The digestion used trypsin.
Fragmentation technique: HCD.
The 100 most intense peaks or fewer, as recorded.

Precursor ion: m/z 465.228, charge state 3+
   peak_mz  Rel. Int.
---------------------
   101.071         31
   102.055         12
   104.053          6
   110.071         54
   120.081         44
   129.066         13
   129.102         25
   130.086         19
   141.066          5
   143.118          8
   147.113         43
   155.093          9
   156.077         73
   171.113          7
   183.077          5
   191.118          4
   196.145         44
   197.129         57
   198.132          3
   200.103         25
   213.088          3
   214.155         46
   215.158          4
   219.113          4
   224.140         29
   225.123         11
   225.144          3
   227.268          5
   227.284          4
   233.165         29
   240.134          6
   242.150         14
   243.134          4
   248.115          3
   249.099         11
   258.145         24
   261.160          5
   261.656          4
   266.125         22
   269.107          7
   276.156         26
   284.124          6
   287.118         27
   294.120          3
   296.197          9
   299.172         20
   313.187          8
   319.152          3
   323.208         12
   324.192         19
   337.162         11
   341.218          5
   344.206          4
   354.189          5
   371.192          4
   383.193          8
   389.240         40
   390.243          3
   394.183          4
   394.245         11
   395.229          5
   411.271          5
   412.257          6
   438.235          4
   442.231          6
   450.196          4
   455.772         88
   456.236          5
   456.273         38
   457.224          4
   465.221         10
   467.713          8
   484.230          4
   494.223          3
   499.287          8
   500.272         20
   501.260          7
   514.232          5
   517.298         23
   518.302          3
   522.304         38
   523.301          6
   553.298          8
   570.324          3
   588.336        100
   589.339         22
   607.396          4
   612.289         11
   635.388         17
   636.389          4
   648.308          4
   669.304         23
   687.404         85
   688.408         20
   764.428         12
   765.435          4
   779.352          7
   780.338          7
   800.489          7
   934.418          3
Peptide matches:
1. IFAQHQPDAVMH (prob. 95%)
Molecular formula: C62H92N18O17S | Share of listed intensity explained: 24% | Bond coverage: 6 of 11 | Neutral mass: 1392.662 Da | Specificity: one end was not made by the enzyme | Stretches of unproven order: I1-F2, A3-Q4, H5-Q6, P7-D8, A9-V10
What each peak is:
- y1, 156.077
- Imm-H, 110.071
- Imm-F, 120.081
- Imm-Q, 101.071
- a2, 233.165
- y2, 287.118
- y6, 669.304
- internal AQH, 337.162
- internal AQHQ, 465.221
- y8++, 467.713
- internal PDAV, 383.193
- y7-H2O, 779.352
- y7-NH3, 780.338
- y2-H2O, 269.107
- Imm-M, 104.053
- internal PDA, 284.124
- b6-H2O++, 354.189
- internal PDAVM, 514.232
- b2, 261.160
- internal FAQH, 484.230
- y4, 457.224
- internal QHQ, 394.183
- y8, 934.418